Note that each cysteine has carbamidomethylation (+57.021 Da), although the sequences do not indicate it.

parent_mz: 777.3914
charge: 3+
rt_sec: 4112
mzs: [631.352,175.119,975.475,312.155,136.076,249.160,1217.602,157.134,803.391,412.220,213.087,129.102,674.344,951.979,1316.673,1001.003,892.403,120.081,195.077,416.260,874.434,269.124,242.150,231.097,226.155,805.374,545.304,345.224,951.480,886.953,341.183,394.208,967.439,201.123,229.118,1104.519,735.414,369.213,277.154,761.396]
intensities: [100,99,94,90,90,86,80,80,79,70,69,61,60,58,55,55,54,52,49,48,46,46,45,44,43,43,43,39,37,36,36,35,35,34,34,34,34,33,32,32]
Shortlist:
1. ETVVESSGPKVLETAEEIQER - strong, 90%
Molecular formula: C98H164N26O39 | Monoisotopic mass: 2329.1649 Da | Cleavages seen: 13 of 20 | Protein's organism: Homo sapiens | Residues the ladder does not order: E1-T2, S6-K10, I18-E20
Fragment assignments: y1 at 175.119, y4 at 545.304, y5 at 674.344, y6 at 803.391, y7 at 874.434, y8 at 975.475, y9 at 1104.519, y10 at 1217.602, y11 at 1316.673, y16++ at 886.953, y17++ at 951.480, y18++ at 1001.003, b2 at 231.097, b2-H2O at 213.087, b3-H2O at 312.155, internal TV at 201.123, internal PK at 226.155, internal VE at 229.118, internal IQ at 242.150, y17++ isotope at 951.979

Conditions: Sample: Homo sapiens. The sample: clinical group: histologically normal; time: fetal; material: liver; extract: basic reversed-phase peptide fractionation; method: basic reversed-phase fractionation, LTQ Orbitrap Elite; fraction: 10. Digest: trypsin. Method used for fragmentation: HCD.